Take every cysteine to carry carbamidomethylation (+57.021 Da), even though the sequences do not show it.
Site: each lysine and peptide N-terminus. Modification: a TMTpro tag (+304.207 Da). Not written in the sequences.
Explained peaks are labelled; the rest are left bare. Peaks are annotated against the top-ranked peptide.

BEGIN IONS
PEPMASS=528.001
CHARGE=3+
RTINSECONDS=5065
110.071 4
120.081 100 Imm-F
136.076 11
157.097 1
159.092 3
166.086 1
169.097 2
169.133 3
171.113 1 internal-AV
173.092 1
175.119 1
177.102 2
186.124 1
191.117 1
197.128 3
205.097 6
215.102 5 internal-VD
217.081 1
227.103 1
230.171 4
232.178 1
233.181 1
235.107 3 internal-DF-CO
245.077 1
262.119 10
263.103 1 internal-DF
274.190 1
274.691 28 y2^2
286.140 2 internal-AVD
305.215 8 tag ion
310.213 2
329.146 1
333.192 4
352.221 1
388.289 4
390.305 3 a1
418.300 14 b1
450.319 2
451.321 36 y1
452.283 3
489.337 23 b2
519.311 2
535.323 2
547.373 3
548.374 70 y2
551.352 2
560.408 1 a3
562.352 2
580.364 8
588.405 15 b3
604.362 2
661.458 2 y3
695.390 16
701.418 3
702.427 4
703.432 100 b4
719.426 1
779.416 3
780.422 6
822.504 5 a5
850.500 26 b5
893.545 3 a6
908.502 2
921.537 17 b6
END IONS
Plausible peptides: {"LAVDFALPK": "99%"}
Mods: only the fixed ones; Elemental formula: C63[13C]14H126N12[15N]4O18; Monoisotopic mass: 1580.9787 Da; Source protein: Mesoderm induction early response protein 2 (MIER2, Q8N344); Residues: 470-478; Species: Homo sapiens; Measured neutral mass: 1580.981 Da

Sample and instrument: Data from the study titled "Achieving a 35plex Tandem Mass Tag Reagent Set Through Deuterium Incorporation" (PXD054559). Source organism: Homo sapiens. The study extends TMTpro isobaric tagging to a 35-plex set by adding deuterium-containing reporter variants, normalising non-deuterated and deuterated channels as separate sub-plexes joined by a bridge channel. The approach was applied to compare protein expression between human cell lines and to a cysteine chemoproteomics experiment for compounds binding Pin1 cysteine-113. Sample conditions: material: cells. Digestion was done with trypsin. Fragmented by HCD.